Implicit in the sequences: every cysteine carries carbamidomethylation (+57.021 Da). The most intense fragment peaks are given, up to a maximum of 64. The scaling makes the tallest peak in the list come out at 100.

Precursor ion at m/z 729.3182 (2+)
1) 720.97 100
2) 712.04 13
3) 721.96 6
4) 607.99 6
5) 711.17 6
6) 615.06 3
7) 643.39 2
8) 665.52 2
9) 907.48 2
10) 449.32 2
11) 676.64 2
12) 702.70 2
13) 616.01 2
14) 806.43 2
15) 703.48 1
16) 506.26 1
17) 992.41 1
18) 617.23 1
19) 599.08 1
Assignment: no confident match
Observed mass: 1456.622 Da

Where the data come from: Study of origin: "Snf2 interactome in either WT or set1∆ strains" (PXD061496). Taxon: Saccharomyces cerevisiae. Recorded for this sample: material: Snf2-GFP affinity purification; extract: GFP nanobody pull-down, in-gel trypsin digest. Digestion was done with trypsin. Spectra from Orbitrap Fusion. Fragment masses are of low resolution, good to about 0.5 m/z.